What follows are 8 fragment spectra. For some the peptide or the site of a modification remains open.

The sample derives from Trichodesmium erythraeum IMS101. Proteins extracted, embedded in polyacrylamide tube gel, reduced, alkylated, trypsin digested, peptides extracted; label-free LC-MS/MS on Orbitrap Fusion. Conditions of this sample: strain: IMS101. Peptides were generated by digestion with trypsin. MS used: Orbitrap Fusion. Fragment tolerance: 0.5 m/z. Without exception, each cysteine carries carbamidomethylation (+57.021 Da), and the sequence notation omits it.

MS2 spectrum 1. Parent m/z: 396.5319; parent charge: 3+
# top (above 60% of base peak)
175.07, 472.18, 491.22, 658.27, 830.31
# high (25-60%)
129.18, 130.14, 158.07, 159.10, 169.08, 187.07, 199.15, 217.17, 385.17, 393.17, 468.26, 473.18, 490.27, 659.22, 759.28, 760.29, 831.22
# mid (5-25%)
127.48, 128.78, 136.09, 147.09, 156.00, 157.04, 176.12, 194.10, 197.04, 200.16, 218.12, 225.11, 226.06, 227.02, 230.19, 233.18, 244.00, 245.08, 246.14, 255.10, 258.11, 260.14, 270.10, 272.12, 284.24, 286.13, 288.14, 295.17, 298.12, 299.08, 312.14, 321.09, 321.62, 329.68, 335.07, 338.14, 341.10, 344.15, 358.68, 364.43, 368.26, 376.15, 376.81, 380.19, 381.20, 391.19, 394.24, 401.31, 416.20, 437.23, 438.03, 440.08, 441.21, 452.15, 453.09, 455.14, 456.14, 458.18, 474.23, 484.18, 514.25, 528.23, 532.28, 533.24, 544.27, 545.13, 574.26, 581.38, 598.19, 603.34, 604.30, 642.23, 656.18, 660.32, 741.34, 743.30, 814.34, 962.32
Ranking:
  IIMATWCHR	confident, 99%
Mods: only the fixed ones; Backbone bonds with an ion: 6 of 8
Peak labels: 175.07 y1+, 312.14 y2+, 472.18 y3+, 658.27 y4+, 329.68 y4++, 759.28 y5+, 380.19 y5++, 830.31 y6+, 358.68 b6++, 158.07 y1-NH3+, 455.14 y3-NH3+, 199.15 a2+, 157.04 y1-H2O+ or y2++, 159.10 Imm-W, 473.18 y3+ isotope, 659.22 y4+ isotope, 831.22 y6+ isotope

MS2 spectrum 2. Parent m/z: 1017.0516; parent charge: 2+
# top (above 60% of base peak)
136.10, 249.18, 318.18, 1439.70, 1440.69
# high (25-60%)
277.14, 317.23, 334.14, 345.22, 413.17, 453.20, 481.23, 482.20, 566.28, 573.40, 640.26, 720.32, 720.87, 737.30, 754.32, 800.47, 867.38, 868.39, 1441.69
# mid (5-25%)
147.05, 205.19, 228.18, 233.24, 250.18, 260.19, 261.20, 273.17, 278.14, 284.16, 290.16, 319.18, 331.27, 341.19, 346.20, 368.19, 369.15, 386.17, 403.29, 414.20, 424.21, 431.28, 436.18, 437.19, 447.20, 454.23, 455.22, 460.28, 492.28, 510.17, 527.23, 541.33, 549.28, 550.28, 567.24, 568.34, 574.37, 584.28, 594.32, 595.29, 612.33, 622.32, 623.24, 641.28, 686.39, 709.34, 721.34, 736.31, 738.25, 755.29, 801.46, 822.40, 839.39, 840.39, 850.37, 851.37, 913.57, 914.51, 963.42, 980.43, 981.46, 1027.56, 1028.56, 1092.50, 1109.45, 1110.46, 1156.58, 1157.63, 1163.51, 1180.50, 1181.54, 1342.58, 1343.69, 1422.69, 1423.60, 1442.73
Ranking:
  YIFGLPGEENLNILEALK	confident, 99%
Mods: none; Backbone bonds with an ion: 15 of 17
Peak labels: 147.05 y1+, 260.19 y2+, 331.27 y3+, 460.28 y4+, 573.40 y5+, 686.39 y6+, 800.47 y7+, 913.57 y8+, 1027.56 y9+, 1156.58 y10+, 1342.58 y12+, 1439.70 y13+, 720.87 y13++, 277.14 b2+, 424.21 b3+, 481.23 b4+, 594.32 b5+, 1422.69 y13-NH3+, 249.18 a2+, 453.20 a4+, 566.28 a5+, 1092.50 a10+, 574.37 y5+ isotope, 801.46 y7+ isotope, 1028.56 y9+ isotope, 1157.63 y10+ isotope, 1343.69 y12+ isotope, 1423.60 y13-NH3+ isotope, 1440.69 y13+ isotope

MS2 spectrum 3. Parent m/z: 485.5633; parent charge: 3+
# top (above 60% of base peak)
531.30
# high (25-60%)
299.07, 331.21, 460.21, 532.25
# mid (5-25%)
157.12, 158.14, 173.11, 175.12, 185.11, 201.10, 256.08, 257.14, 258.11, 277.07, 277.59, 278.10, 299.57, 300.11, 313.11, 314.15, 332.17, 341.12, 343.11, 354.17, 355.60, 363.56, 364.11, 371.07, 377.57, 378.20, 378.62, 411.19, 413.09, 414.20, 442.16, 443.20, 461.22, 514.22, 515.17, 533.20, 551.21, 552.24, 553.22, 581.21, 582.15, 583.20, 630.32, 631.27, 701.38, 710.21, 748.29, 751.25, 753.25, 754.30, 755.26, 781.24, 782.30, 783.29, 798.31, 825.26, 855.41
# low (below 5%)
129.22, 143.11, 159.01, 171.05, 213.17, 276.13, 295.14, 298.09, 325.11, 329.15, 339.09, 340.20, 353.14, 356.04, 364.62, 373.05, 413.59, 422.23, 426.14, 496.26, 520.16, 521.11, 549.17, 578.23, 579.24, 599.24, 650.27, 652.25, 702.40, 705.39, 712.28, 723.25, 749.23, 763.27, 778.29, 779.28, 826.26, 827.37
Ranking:
  TVIVPDDSNDDHK	possible, 45%
Peak labels: 514.22 y4+, 201.10 b2+, 313.11 b6++, 371.07 b7++, 173.11 a2+

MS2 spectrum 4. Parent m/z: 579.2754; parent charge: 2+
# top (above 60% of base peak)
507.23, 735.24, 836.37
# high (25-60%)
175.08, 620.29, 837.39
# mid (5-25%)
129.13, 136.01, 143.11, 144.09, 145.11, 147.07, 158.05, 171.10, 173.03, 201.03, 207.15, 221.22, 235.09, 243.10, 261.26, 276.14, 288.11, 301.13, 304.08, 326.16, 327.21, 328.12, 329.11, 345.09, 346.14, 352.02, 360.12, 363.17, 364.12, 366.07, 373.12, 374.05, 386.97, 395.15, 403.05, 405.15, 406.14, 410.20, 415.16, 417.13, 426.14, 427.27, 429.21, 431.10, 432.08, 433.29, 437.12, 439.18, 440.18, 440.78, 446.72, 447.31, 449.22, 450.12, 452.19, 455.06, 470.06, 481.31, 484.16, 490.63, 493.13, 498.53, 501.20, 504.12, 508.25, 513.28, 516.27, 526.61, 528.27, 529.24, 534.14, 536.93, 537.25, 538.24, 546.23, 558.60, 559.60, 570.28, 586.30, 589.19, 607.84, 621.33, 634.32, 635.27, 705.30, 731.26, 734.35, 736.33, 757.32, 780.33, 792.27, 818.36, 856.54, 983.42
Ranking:
  SSFTDLGSSTR	confident, 99%
Mods: none; Backbone bonds with an ion: 7 of 10
Peak labels: 276.14 y2+, 363.17 y3+, 450.12 y4+, 507.23 y5+, 620.29 y6+, 735.24 y7+, 836.37 y8+, 538.24 b5+, 345.09 y3-H2O+, 346.14 y3-NH3+, 818.36 y8-H2O+, 304.08 b3-H2O+, 405.15 b4-H2O+, 147.07 a2+, 395.15 a4+, 158.05 y1-NH3+ or b2-NH3+, 175.08 b2+ or y1+, 983.42 y9+ or b10+, 570.28 precursor-H2O++, 508.25 y5+ isotope, 621.33 y6+ isotope, 736.33 y7+ isotope, 837.39 y8+ isotope

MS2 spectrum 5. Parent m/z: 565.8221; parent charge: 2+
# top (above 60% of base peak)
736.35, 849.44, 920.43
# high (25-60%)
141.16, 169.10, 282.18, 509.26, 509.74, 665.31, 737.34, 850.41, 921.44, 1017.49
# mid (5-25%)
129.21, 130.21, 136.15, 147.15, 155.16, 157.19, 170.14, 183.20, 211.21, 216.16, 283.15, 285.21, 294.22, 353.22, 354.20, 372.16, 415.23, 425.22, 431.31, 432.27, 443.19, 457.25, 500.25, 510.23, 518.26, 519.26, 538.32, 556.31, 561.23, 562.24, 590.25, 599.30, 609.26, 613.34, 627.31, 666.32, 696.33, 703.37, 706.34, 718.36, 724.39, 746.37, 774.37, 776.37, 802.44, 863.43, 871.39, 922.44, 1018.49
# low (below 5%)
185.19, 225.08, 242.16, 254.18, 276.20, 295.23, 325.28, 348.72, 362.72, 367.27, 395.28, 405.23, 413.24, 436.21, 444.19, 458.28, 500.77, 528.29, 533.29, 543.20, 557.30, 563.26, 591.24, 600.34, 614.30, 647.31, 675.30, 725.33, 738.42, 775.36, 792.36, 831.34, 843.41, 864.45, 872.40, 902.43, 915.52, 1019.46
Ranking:
  IPAIAFSHFK	confident, 99%
Mods: none; Backbone bonds with an ion: 9 of 9
Peak labels: 147.15 y1+, 294.22 y2+, 431.31 y3+, 518.26 y4+, 665.31 y5+, 736.35 y6+, 849.44 y7+, 920.43 y8+, 1017.49 y9+, 509.26 y9++, 211.21 b2+, 282.18 b3+, 395.28 b4+, 613.34 b6+, 276.20 y2-H2O+, 413.24 y3-H2O+, 647.31 y5-H2O+, 718.36 y6-H2O+, 902.43 y8-H2O+, 183.20 a2+, 254.18 a3+, 367.27 a4+, 432.27 y3+ isotope, 519.26 y4+ isotope, 614.30 b6+ isotope, 666.32 y5+ isotope, 737.34 y6+ isotope, 850.41 y7+ isotope, 921.44 y8+ isotope, 1018.49 y9+ isotope

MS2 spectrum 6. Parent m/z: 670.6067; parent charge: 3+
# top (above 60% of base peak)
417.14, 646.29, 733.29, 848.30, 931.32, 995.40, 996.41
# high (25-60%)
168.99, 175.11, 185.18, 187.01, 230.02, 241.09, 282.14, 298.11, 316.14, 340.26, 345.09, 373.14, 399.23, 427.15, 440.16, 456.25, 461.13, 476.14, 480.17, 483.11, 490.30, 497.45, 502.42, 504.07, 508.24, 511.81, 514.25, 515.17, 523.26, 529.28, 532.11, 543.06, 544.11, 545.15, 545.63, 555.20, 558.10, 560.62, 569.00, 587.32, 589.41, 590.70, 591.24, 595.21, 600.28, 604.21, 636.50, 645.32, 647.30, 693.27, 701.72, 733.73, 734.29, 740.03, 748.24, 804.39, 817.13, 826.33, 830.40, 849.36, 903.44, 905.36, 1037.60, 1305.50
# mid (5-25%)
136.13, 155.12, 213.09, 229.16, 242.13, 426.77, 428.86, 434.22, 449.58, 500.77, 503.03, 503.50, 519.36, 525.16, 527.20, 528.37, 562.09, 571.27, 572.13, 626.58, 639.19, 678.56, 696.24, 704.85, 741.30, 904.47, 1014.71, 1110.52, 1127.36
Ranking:
  EGEEVPDCVM(+15.99)DSNDLER	confident, 99%
Mods: oxidation on M10; Backbone bonds with an ion: 9 of 16
Peak labels: 175.11 y1+, 417.14 y3+, 646.29 y5+, 733.29 y6+, 995.40 y8+, 733.73 y12++, 187.01 b2+, 316.14 b3+, 508.24 b9++, 639.19 b11++, 740.03 b13++, 399.23 y3-H2O+, 298.11 b3-H2O+, 427.15 b4-H2O+, 848.30 y7+ or y14++, 647.30 y5+ isotope

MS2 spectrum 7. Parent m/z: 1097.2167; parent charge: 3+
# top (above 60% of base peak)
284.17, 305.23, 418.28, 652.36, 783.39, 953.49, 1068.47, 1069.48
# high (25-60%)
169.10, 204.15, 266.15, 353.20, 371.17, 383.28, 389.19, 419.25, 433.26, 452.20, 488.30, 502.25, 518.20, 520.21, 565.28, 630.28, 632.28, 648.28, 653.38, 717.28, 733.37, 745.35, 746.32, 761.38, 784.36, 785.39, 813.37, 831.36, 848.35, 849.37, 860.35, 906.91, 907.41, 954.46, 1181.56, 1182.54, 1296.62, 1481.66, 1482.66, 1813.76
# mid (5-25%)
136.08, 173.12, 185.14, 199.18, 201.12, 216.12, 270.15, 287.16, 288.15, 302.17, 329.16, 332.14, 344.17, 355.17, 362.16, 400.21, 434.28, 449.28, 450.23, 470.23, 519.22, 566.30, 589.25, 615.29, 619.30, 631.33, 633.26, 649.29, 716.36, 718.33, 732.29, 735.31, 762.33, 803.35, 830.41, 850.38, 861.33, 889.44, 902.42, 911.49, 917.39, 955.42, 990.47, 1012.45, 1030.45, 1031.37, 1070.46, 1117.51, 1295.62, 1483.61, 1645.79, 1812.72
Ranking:
  VTTVSPTYASQIQTPAYGENLDGLMSFITGK	confident, 99%
Mods: none; Backbone bonds with an ion: 16 of 30
Peak labels: 204.15 y2+, 305.23 y3+, 418.28 y4+, 565.28 y5+, 652.36 y6+, 783.39 y7+, 953.49 y9+, 1068.47 y10+, 1181.56 y11+, 1295.62 y12+, 648.28 y12++, 1481.66 y14+, 1812.72 y17+, 907.41 y17++, 201.12 b2+, 302.17 b3+, 488.30 b5+, 1645.79 b16+, 287.16 y3-H2O+, 288.15 y3-NH3+, 400.21 y4-H2O+, 1012.45 y19-H2O++, 284.17 b3-H2O+, 470.23 b5-H2O+, 831.36 b8-H2O+, 902.42 b9-H2O+, 1117.51 b11-H2O+, 173.12 a2+, 136.08 Imm-Y, 566.30 y5+ isotope, 653.38 y6+ isotope, 784.36 y7+ isotope, 954.46 y9+ isotope, 1182.54 y11+ isotope, 1482.66 y14+ isotope

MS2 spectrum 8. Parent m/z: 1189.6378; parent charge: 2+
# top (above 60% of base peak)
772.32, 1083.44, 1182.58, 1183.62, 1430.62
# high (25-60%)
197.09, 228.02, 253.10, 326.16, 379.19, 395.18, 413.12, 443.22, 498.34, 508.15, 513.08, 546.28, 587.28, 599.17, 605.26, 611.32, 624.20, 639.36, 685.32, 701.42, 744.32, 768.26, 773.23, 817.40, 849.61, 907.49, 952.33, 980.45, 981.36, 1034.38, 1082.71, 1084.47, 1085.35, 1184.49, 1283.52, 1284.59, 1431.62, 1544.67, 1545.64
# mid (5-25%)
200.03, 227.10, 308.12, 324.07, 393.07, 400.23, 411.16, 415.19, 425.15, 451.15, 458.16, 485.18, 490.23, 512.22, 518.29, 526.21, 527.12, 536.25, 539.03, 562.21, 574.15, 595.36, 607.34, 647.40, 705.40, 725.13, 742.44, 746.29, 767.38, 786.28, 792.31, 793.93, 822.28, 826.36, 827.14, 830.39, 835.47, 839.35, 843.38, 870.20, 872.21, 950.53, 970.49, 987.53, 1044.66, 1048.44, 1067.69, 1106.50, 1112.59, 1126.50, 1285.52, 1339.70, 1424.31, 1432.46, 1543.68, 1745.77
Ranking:
  VPLPVESLIFTVPVDSFEAYR	probable, 90%
Mods: none; Backbone bonds with an ion: 8 of 20
Peak labels: 685.32 y5+, 772.32 y6+, 1083.44 y9+, 1182.58 y10+, 1283.52 y11+, 1430.62 y12+, 1543.68 y13+, 197.09 b2+, 835.47 b8+, 817.40 b8-H2O+, 379.19 a4+, 607.34 a6+, 773.23 y6+ isotope, 1084.47 y9+ isotope, 1183.62 y10+ isotope, 1431.62 y12+ isotope